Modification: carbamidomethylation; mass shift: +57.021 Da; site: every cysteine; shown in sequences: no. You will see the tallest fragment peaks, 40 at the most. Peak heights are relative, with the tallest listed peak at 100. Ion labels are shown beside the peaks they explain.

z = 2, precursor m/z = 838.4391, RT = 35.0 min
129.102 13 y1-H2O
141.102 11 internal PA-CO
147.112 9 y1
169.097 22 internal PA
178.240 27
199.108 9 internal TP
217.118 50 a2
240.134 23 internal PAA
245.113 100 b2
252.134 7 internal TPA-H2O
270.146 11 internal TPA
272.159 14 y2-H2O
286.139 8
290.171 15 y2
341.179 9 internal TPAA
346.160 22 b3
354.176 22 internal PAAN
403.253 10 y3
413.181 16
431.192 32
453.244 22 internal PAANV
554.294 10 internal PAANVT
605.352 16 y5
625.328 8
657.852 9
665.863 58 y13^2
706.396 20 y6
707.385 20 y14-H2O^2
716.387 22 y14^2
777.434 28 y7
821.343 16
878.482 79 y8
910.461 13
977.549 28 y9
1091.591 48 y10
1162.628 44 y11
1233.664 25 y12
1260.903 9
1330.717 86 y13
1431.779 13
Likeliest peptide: TE(me)TPAANVTATTTIE(me)K (prob. 0.90)
PTMs: methylation on E2 and methylation on E15 | Formula: C71H122N18O28 | Mass error: -2.4 ppm | Intensity explained: 85% | Cleavages seen: 13 of 15 | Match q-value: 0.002 | Measured neutral mass: 1674.864 Da | Residues the ladder does not order: T1-E2

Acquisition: The biological material was derived from Prevotella intermedia ATCC 25611 = DSM 20706. Experimental condition: strain: ATCC 25611; medium: brain-heart infusion and tryptic soy broth with hemin, vitamin K and cysteine; time: 24 h growth. Proteolytic enzyme: trypsin. Fragmentation was carried out by HCD, with Orbitrap Fusion Lumos as the instrument.